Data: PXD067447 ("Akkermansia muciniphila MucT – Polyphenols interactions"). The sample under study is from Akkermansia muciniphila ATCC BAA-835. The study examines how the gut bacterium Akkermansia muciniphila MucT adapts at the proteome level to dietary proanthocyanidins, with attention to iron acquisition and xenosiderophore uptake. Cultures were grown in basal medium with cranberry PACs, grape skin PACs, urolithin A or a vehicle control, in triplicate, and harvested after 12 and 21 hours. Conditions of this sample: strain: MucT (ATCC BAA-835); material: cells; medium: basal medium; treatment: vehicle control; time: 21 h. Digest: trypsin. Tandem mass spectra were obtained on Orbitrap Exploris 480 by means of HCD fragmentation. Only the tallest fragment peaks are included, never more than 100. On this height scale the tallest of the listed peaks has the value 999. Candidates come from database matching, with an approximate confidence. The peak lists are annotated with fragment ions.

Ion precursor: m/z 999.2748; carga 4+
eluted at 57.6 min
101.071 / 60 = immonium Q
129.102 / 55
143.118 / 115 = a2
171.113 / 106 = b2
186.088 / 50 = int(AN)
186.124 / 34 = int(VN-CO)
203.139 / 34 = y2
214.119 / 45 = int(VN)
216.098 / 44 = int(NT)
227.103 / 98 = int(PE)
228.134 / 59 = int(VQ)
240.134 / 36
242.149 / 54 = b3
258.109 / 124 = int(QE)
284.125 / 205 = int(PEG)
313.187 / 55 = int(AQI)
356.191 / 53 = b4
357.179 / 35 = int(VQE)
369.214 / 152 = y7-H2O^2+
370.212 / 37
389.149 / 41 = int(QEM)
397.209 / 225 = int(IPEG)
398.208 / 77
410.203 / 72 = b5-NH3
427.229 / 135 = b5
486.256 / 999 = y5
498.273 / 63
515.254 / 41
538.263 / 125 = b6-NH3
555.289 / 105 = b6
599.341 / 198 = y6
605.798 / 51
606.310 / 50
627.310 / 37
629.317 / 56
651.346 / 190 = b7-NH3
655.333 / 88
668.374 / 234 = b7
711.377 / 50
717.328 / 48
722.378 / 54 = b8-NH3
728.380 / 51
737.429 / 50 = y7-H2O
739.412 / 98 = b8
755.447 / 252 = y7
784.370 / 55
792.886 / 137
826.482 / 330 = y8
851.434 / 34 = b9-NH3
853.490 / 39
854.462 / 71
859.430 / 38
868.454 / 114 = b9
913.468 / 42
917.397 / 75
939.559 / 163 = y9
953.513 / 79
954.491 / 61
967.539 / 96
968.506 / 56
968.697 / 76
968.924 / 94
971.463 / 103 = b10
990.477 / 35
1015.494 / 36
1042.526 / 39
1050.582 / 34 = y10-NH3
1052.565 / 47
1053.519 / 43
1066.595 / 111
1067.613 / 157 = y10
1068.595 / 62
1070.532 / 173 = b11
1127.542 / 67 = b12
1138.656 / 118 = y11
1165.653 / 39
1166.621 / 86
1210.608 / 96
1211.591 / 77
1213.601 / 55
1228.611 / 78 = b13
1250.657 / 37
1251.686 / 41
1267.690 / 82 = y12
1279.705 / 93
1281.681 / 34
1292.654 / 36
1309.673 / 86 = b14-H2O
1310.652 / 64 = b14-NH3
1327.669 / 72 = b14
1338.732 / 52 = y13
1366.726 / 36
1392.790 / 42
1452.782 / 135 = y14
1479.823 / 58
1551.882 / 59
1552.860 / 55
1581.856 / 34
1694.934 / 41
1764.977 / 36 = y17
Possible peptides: {"GIANAQIAECVGTVQEMVNTSINVVNAEAQLARIPEGLA": "90%"}
Elemental formula: C169H285N49O58S2; Monoisotopic mass: 3993.0300 Da; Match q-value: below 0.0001; Species: Akkermansia muciniphila